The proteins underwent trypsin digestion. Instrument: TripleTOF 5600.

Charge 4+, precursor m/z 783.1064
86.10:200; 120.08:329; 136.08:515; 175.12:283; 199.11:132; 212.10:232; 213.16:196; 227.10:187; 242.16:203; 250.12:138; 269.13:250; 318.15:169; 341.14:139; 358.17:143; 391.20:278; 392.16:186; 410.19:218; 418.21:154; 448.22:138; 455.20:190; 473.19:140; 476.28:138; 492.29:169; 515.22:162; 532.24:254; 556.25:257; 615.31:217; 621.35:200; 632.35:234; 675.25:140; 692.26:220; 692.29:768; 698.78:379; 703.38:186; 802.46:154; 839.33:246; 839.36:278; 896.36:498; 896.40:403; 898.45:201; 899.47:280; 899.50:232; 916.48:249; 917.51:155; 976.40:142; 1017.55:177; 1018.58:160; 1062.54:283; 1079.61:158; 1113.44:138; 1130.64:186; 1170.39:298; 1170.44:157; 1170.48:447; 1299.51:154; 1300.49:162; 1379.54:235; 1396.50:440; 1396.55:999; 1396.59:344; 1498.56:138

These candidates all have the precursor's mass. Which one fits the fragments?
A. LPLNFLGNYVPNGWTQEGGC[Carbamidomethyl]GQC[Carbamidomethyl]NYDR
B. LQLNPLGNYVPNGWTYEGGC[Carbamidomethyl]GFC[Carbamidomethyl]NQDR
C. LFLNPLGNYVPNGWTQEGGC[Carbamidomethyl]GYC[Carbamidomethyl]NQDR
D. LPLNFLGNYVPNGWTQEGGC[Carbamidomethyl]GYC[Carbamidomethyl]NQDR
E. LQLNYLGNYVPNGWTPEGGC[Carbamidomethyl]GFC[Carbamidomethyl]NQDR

E = LQLNYLGNYVPNGWTPEGGC[Carbamidomethyl]GFC[Carbamidomethyl]NQDR.

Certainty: firm, 99%
Fragment matches:
175.12  y1
418.21  y3
532.24  y4
692.29  y5
839.33  y6
896.36  y7
1113.44  y9
1170.44  y10
1299.51  y11
1396.55  y12
698.78  y12^2
976.40  y17^2
242.16  b2
632.35  b5
802.46  b7
916.48  b8
515.22  y4-17
675.25  y5-17
1379.54  y12-17
615.31  b5-17
899.47  b8-17
1062.54  b9-17
212.10  PN internal
269.13  PNG internal
448.22  NYLG internal
556.25  PNGWT internal
86.10  imm L/I
120.08  imm F
136.08  imm Y